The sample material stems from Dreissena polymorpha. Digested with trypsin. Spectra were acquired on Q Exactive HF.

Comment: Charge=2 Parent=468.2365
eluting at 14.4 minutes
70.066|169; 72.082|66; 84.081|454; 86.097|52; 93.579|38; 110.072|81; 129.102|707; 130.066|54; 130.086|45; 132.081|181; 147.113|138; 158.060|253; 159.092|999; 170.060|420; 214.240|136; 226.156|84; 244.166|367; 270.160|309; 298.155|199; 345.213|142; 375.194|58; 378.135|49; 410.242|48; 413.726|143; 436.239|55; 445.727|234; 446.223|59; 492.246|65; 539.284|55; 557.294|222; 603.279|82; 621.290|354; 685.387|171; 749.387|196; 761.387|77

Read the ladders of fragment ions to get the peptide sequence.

Precursor at m/z 468.2365 and 2+, hence neutral mass 934.458 Da.

y series from the C-terminal end, starting value H2O + H+ (19.018):
y1 147.113: +128.095 = K
y2 244.166: +97.053 = P
y3 345.213: +101.047 = T
y4 492.246: +147.033 = M(+15.99)
y5 621.290: +129.044 = E
y6 749.387: +128.097 = K
Final y -> MH+: 186.08 = W

Result: WKEM[+15.9949]TPK, 934.458 Da (calculated).

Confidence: 0.99
Fragment ions: {"y1+": 147.113, "y2+": 244.166, "y3+": 345.213, "y4+": 492.246, "y5+": 621.290, "y6+": 749.387, "y6++": 375.194, "y1-H2O+": 129.102, "y1-NH3+": 130.086, "y2-H2O+": 226.156, "y5-CH4SO+": 557.294, "y5-H2O+": 603.279, "y6-CH4SO+": 685.387, "b2-NH3+": 298.155, "parent-CH4SO++": 436.239, "internal EM[+15.9949]T": 378.135, "imm P": 70.066, "imm K-NH3": 84.081, "imm W": 159.092}